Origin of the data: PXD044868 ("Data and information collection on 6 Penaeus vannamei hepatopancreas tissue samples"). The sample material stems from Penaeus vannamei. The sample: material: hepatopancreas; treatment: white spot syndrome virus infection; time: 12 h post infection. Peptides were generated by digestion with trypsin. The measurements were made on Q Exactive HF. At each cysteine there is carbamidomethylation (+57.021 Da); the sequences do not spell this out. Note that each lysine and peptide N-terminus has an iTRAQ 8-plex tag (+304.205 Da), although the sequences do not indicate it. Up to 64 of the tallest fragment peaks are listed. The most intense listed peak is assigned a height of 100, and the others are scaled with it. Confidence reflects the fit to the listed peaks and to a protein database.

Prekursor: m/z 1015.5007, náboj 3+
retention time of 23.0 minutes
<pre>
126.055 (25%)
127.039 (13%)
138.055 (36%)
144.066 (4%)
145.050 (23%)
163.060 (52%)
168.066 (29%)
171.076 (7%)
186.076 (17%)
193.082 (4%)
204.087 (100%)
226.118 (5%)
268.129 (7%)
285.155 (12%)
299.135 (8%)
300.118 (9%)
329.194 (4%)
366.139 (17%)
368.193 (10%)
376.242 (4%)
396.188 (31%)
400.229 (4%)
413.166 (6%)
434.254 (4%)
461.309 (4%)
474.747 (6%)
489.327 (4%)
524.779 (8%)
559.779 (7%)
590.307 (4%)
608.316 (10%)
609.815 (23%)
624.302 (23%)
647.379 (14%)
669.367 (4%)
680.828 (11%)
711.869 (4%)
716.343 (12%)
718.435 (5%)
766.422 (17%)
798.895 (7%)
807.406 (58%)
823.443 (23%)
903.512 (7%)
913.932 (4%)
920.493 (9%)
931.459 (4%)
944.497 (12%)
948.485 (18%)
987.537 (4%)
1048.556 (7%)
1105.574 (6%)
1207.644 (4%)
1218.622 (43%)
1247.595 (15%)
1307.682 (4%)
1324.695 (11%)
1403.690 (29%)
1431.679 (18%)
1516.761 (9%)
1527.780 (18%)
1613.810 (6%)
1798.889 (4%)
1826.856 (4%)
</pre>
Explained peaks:
329.194,y3
400.229,y4
669.367,y7
766.422,y8
823.443,y9
1048.556,y11
524.779,y11^2
1105.574,y12
1218.622,y13
609.815,y13^2
1403.690,y15
1516.761,y16
1613.810,y17
807.406,y17^2
461.309,b1
647.379,b3
948.485,b6
474.747,b6^2
559.779,b8^2
1247.595,b9
624.302,b9^2
680.828,b10^2
1431.679,b11
716.343,b11^2
1826.856,b15
913.932,b15^2
798.895,y17-17^2
931.459,b6-17
920.493,a6
171.076,int(P(+15.99)G)
226.118,int(PQ)
268.129,int(PP(+15.99)G)
285.155,int(GVAG)
299.135,int(P(+15.99)GQ)
300.118,int(GEP(+15.99))
396.188,int(PP(+15.99)GQ)
413.166,int(P(+15.99)GEP(+15.99))
Peptide candidates:
1. RGEP(+15.99)GMP(+15.99)GEP(+15.99)APP(+15.99)GQP(+15.99)GPQGPP(+15.99)GVAGPR	low, 55%
2. RGEPGM(+15.99)P(+15.99)GEP(+15.99)APP(+15.99)GQP(+15.99)GPQGPP(+15.99)GVAGPR	very low, 15%
3. something unlisted	very low, 30%
The peaks do not settle the modification site.
Measured neutral mass: 3043.480 Da